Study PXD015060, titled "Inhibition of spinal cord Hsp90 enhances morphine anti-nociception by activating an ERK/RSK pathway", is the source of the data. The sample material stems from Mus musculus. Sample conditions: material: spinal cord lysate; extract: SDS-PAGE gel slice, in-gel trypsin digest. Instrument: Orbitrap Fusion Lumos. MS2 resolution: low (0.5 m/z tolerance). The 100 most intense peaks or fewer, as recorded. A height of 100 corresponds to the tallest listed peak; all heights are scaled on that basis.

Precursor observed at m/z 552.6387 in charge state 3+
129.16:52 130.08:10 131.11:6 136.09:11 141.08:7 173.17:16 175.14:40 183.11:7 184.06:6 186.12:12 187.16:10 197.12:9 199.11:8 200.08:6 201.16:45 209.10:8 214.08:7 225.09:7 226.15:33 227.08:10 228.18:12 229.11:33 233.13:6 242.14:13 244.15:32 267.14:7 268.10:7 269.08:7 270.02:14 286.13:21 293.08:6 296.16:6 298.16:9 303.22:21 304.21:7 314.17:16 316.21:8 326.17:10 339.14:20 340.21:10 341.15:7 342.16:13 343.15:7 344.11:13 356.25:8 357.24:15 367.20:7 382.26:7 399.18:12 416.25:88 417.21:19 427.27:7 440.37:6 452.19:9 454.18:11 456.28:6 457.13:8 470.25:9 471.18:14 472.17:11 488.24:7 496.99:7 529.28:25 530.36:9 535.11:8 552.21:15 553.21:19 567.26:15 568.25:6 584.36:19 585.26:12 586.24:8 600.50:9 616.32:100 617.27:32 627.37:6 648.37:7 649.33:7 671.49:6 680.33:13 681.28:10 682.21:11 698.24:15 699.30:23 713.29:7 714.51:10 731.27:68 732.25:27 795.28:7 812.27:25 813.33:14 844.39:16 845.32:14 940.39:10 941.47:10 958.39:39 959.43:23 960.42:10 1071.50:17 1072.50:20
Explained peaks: 175.14 -> y1 +R, 303.22 -> y2 +Q, 416.25 -> y3 +I, 529.28 -> y4 +I, 616.32 -> y5 +S, 731.27 -> y6 +D, 844.39 -> y7 +I, 958.39 -> y8 +N, 1071.50 -> y9 +L, 600.50 -> y10^2 +K, 714.51 -> y12^2 +ID, 229.11 -> b2 +(+42.01)-AD, 342.16 -> b3 +I, 457.13 -> b4 +D, 293.08 -> b5^2 +K, 698.24 -> b6 +L, 812.27 -> b7 +N, 286.13 -> y2-17, 399.18 -> y3-17, 713.29 -> y6-18, 567.26 -> b5-18, 680.33 -> b6-18, 795.28 -> b7-17, 201.16 -> a2, 314.17 -> a3, 417.21 -> y3 13C, 530.36 -> y4 13C, 617.27 -> y5 13C, 732.25 -> y6 13C, 813.33 -> b7 13C, 959.43 -> y8 13C
Likeliest peptide: (+42.01)-ADIDKLNIDSIIQR (99%)
Molecular formula: C71H122N20O25; Calculated monoisotopic mass: 1654.8890 Da; Intensity explained: 51%; Cleavages seen: 12 of 13